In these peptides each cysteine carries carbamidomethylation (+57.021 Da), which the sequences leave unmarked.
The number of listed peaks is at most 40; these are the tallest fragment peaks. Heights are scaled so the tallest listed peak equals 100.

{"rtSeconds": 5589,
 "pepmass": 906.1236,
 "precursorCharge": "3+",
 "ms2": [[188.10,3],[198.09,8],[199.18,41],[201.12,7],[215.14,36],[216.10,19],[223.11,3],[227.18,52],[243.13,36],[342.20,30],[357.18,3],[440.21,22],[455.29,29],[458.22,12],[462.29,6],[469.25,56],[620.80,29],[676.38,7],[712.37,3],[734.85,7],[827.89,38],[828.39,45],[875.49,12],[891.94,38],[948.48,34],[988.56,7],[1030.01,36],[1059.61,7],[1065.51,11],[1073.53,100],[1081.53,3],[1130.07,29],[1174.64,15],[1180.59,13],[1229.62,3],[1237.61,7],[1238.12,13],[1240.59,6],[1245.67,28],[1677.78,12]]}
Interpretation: LENTISYIKGELDELEREDFFR (99%)
Molecular formula: C121H186N30O41 | Explained intensity: 67% | Protein: V-type proton ATPase subunit D (VHA-D, Q9XGM1) | Protein's organism: Arabidopsis thaliana | Measured neutral mass: 2715.349 Da | Residues the ladder does not order: L1-E2, G10-E11, L12-D13, E14-D19, F20-R22
Annotation:
mz,ion
188.10,int NT-CO
198.09,int NT-H2O
201.12,int IS
215.14,a2
216.10,int NT
243.13,b2
357.18,b3
440.21,b4-H2O
458.22,b4
469.25,y3
620.80,y9 2+
734.85,y11 2+
827.89,y13 2+
828.39,y13 2+ iso1
891.94,y14 2+
948.48,y15 2+
1030.01,y16 2+
1073.53,y17 2+
1130.07,y18 2+
1180.59,y19 2+
1237.61,y20 2+
1240.59,y9

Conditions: The specimen is from Arabidopsis thaliana. Experimental condition: strain: Col-0; material: roots; treatment: naphthyl acetic acid; dose: 5 µM; time: 3 days after treatment (17 days growth); medium: 0.3x Murashige and Skoog, 1% sucrose, liquid; extract: anti-GFP co-immunoprecipitation of crosslinked microsomes. Digestion: trypsin. For these measurements the instrument was Q Exactive.